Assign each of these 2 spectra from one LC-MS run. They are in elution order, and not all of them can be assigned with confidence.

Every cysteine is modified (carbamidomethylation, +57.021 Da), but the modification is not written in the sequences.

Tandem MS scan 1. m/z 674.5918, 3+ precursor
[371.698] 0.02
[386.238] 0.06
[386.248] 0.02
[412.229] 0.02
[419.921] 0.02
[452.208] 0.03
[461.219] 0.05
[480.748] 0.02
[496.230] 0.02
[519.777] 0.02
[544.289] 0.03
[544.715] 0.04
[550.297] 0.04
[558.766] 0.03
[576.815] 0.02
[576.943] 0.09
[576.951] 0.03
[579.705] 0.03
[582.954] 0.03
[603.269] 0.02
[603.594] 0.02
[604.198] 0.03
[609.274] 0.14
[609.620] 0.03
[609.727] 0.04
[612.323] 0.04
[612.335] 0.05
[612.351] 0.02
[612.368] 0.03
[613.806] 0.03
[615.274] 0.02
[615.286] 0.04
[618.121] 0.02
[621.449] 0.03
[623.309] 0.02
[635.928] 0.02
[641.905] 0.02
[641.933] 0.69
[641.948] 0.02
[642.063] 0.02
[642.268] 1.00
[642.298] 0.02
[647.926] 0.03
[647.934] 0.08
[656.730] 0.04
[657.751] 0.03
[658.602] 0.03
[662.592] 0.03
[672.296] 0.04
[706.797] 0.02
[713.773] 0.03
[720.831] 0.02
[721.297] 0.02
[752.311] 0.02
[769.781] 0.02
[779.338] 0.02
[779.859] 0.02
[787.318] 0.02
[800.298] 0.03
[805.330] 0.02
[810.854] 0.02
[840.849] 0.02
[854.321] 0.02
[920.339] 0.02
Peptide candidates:
- RVS(ph)SS(ph)RSVS(ph)GS(ph)PEPAAK - 35%
- RVS(ph)SSRS(ph)VS(ph)GS(ph)PEPAAK - 25%
- RVSS(ph)S(ph)RSVS(ph)GS(ph)PEPAAK - 10%
- RVS(ph)S(ph)SRSVS(ph)GS(ph)PEPAAK - 10%
Too few site-determining ions to place the modification firmly.
Interpreted peaks (first sequence):
  386.238 y4
  412.229 b4-98
  461.219 b8-98^2+
  544.715 b9-98^2+
  612.335 y6
  641.933 prec-98^3+
  642.268 prec-98^3+ M+1
  656.730 b11-98^2+
  769.781 b13-98^2+
  779.338 y7
  800.298 y14^2+
  920.339 b7

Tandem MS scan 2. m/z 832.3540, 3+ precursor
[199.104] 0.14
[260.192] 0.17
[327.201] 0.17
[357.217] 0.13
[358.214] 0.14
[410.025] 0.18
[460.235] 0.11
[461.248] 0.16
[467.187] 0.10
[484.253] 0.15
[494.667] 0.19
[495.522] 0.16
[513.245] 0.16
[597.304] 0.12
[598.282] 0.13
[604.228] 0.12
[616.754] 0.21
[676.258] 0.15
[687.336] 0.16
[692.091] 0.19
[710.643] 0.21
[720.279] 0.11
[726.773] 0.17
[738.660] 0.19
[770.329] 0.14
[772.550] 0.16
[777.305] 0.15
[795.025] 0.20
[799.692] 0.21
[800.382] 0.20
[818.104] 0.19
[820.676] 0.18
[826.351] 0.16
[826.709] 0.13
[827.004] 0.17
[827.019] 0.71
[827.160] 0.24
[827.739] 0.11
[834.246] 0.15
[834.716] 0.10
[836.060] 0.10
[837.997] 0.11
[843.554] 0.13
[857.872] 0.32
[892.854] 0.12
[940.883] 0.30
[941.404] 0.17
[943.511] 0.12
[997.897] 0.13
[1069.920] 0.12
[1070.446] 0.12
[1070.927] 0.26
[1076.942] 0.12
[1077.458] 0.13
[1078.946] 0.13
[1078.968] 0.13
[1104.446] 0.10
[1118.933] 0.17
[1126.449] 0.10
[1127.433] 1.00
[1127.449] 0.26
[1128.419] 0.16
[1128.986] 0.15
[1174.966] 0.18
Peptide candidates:
- IKN(deam)GSNPETTTS(ph)GGCHSPEDTPK - 50%
Interpreted peaks:
  199.104 b4-17^2+
  327.201 y3-18
  357.217 b3
  460.235 y4
  513.245 b10-18^2+
  597.304 b6-18
  598.282 b6-17
  676.258 y12^2+
  726.773 y13^2+
  777.305 y14^2+
  799.692 prec-98^3+
  826.351 prec-18^3+
  940.883 y17^2+
  997.897 y18^2+
  1069.920 y20^2+
  1070.446 y9
  1077.458 b21-98^2+
  1118.933 y21-17^2+
  1126.449 b21^2+
  1127.433 y21^2+
  1174.966 b22^2+

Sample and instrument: The specimen is from Homo sapiens. The sample: strain: HEK293T; material: cell lysate; extract: TiO2 phosphopeptide enrichment. Digestion enzyme: trypsin.